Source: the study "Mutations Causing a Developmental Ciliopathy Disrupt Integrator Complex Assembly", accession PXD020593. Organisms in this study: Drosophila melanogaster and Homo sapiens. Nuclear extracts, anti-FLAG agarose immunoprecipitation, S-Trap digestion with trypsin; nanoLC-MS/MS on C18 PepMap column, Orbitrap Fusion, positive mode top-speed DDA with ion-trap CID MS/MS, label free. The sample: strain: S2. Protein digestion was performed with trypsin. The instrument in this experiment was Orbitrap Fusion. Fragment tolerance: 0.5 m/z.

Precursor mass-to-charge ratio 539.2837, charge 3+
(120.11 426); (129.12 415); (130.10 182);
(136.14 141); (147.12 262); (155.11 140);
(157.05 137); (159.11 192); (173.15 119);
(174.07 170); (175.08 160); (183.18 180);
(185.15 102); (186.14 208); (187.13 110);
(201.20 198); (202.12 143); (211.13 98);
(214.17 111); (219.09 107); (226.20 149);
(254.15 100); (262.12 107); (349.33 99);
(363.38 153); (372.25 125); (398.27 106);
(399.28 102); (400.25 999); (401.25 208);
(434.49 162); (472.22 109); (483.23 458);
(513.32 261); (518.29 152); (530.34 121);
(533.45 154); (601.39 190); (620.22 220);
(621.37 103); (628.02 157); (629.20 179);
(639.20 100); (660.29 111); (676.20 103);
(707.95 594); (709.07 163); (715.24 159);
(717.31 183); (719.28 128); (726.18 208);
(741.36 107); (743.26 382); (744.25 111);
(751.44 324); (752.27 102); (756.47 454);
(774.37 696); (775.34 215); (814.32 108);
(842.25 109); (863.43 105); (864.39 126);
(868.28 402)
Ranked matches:
1. NSC(+57.02)RPGAVGGFLPGVK - very high, 99%
PTMs: carbamidomethylation on C3; Molecular formula: C70H114N22O20S; Calculated mass: 1614.8300 Da; Matched intensity: 45%; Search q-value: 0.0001
Peak identities:
- y_4, 400.25
- y_8, 774.37
- y_14^2, 707.95
- Imm-F, 120.11
- y_1-H2O, 129.12
- b_7, 743.26
- y_15^2, 751.44
- y_1, 147.12
- y_5, 513.32
- y_8+i, 775.34
- y_4+i, 401.25
- y_7, 717.31
- a_2, 174.07
- y_13^2, 628.02
- p-H2O^3, 533.45
- b_7^2, 372.25
- b_7+i, 744.25
- y_6, 660.29